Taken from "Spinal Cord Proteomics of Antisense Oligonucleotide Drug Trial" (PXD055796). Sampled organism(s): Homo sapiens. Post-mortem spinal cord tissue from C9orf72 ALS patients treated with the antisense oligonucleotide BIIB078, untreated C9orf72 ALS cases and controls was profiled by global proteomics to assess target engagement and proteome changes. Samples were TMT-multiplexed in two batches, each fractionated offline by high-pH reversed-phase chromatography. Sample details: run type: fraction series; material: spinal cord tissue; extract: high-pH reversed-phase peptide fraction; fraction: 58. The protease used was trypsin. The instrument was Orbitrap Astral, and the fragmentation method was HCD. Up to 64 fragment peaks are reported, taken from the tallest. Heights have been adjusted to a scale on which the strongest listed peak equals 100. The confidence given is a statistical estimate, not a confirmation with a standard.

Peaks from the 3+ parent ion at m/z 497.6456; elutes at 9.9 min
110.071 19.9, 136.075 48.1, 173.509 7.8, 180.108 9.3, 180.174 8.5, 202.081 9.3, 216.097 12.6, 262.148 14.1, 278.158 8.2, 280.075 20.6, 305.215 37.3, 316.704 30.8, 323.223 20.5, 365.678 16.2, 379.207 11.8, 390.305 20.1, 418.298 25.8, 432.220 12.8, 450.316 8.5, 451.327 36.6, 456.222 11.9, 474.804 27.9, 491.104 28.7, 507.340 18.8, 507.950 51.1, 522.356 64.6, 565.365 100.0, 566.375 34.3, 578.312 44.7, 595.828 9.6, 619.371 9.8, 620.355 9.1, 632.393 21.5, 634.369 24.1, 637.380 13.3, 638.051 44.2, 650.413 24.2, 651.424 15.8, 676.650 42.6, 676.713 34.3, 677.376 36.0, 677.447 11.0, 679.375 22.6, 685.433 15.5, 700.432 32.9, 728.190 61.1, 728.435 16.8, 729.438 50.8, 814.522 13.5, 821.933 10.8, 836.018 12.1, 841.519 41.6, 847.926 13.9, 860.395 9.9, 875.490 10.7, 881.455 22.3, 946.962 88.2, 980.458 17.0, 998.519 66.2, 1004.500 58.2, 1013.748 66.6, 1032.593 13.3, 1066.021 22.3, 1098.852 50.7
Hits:
1) (+304.21)-IFYLQAK(+304.21) (98%)
Modifications: a TMTpro tag on the N-terminus and a TMTpro tag on K7; Formula: C60[13C]14H117N11[15N]4O16; Mass error: -0.3 ppm; Backbone bonds with an ion: 6 of 6; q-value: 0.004; Species: Homo sapiens; Neutral mass: 1489.915 Da
Fragment annotation: 451.327 is y1 | 522.356 is y2 | 650.413 is y3 | 418.298 is b1 | 565.365 is b2 | 728.435 is b3 | 841.519 is b4 | 390.305 is a1 | 700.432 is a3 | 136.075 is Imm-Y | 305.215 is tag ion